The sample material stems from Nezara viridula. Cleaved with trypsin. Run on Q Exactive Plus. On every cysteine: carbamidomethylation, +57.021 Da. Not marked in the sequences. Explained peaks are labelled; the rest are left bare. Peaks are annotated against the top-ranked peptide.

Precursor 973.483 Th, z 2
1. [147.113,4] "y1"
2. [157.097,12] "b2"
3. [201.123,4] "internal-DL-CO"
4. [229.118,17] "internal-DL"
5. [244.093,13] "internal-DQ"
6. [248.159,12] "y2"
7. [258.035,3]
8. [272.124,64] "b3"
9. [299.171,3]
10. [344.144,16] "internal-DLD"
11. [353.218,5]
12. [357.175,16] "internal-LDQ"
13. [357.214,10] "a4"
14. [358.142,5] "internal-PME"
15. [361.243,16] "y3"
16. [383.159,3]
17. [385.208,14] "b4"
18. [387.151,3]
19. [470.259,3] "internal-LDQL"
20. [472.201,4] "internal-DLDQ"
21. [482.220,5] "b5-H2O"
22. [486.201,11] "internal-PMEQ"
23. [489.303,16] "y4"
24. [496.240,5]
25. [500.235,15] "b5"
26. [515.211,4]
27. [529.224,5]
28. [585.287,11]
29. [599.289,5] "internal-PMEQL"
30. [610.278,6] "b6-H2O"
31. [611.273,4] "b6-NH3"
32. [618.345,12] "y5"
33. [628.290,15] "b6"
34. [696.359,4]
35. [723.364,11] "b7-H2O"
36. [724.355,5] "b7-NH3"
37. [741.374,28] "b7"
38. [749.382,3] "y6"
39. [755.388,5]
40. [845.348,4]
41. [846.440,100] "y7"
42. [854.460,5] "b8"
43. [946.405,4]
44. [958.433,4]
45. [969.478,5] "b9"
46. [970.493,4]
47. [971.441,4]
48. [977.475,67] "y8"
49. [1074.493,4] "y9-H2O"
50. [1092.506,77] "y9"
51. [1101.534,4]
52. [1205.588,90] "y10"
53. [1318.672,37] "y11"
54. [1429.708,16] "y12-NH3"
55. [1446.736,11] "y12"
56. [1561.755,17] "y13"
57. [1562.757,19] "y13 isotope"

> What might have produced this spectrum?
  GVDLDQLLDMPMEQLTK	secure, 99%

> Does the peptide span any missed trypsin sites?
No missed sites.

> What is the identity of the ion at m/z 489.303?
At m/z 489.303 the ion is y4, which denotes the last 4 residues (QLTK), charge 1+.

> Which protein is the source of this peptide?
40S ribosomal protein S15 (NEZAVI_LOCUS9465, A0A9P0MPN6), residues 21 to 37.

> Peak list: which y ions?
y1, y2, y3, y4, y5, y6, y7, y8, y9, y10, y11, y12 and y13.